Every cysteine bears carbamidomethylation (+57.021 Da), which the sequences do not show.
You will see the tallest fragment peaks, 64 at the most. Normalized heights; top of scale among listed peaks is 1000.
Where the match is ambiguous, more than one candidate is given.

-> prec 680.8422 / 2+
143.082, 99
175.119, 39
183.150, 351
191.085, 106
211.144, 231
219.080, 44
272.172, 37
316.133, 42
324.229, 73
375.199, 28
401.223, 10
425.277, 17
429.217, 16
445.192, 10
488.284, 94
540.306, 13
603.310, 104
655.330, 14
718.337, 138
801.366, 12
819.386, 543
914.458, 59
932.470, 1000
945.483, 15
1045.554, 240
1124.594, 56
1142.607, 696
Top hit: SMPILTDDIAER - 99%
Chemical formula: C57H97N15O21S
Calculated mass: 1359.6704 Da
Precursor error: -0.4 ppm
Share of listed intensity explained: 96%
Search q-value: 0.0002
Precursor neutral mass: 1359.670 Da
Fragment annotation: 175.119 -> y1, 183.150 -> int(PI-CO), 191.085 -> a2, 211.144 -> int(PI), 219.080 -> b2, 316.133 -> b3, 324.229 -> int(PIL), 375.199 -> y3, 401.223 -> a4, 425.277 -> int(PILT), 429.217 -> b4, 445.192 -> int(LTDD), 488.284 -> y4, 540.306 -> int(PILTD), 603.310 -> y5, 655.330 -> int(PILTDD), 718.337 -> y6, 819.386 -> y7, 914.458 -> y8-H2O, 932.470 -> y8, 1045.554 -> y9, 1124.594 -> y10-H2O, 1142.607 -> y10

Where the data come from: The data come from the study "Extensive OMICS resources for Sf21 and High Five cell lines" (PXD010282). Species listed for the study: Spodoptera frugiperda and Trichoplusia ni. enzyme=trypsin. Where isotope peaks gave a fragment's charge, it was converted to its singly charged m/z.